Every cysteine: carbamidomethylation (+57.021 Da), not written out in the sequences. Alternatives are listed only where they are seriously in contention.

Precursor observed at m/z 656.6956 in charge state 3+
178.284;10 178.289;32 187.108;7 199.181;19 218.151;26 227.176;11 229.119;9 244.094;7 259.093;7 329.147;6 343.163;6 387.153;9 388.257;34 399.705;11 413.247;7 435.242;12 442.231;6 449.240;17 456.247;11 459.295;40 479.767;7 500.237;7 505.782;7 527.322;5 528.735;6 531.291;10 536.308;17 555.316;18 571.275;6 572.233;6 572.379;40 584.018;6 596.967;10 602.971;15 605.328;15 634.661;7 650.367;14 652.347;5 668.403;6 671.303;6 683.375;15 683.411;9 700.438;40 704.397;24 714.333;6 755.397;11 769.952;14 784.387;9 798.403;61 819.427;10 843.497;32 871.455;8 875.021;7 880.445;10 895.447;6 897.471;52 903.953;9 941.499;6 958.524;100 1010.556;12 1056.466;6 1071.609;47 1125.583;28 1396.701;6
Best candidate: LINDVQDVLDE[Methyl]QLAGLAK
Conf.: 90%
Theoretical neutral mass: 1967.0575 Da
Error: +3.8 ppm
Backbone bonds with an ion: 13 of 17
Source protein: PEP-dependent dihydroxyacetone kinase, dihydroxyacetone-binding subunit DhaK (dhaK, P76015)
Residues whose order the peaks leave open: N3-D4, G15-L16, A17-K18
Fragment ions: 218.15: y2, 388.26: y4, 459.30: y5, 572.38: y6, 700.44: y7, 843.50: y8, 958.52: y9, 479.77: y9++, 1071.61: y10, 536.31: y10++, 871.46: y16++, 227.18: b2, 456.25: b4, 555.32: b5, 683.38: b6, 798.40: b7, 897.47: b8, 1010.56: b9, 1125.58: b10, 1396.70: b12, 683.41: y7-NH3, 413.25: y8-H2O++, 941.50: y9-NH3, 880.45: b8-NH3, 199.18: a2, 527.32: a5, 229.12: internal-LD, 244.09: internal-QD, 259.09: internal-DE[Methyl], 329.15: internal-NDV, 343.16: internal-IND, 387.15: internal-DE[Methyl]Q, 442.23: internal-INDV, 500.24: internal-LDE[Methyl]Q

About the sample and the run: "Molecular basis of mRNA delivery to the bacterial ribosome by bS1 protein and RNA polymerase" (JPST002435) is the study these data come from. The analysed material came from Escherichia coli. Conditions of this sample: fraction: peptide SEC fraction 8. For digestion, trypsin was used. The instrument in this experiment was Orbitrap Fusion Lumos; ions were fragmented by HCD.